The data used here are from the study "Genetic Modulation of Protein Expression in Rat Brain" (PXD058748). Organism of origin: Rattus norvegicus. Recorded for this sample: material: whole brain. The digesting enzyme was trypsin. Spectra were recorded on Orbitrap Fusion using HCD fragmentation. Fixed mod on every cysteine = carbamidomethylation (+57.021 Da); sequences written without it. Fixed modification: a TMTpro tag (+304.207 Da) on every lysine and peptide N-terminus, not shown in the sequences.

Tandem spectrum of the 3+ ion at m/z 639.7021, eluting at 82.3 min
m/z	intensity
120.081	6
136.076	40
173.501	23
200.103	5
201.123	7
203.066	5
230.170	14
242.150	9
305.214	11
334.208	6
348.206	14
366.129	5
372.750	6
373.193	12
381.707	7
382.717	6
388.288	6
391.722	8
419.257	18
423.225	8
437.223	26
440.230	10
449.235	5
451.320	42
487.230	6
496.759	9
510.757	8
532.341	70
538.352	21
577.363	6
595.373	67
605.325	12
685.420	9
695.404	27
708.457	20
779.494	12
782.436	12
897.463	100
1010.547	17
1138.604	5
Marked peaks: y1 451.320, y2 538.352, y3 595.373, y4 708.457, y5 779.494, b1 419.257, b2 532.341, b3 695.404, b4 782.436, b5 897.463, b6 1010.547, b7 1138.604, y3-H2O 577.363, internal QA 200.103, internal SD 203.066, internal LQ 242.150, internal YSD 366.129, imm Y 136.076, whole tag 305.214
Candidate: NLYSDLQALGSK (confidence 99%)
PTMs: only the fixed ones; Formula: C73[13C]14H143N17[15N]4O26; Theoretical neutral mass: 1916.0864 Da; Precursor mass error: -1.0 ppm; Backbone bonds with an ion: 11 of 11; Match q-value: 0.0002; Source protein: All-trans-retinol 13,14-reductase (Retsat, Q8VHE9); Residues whose order the peaks leave open: none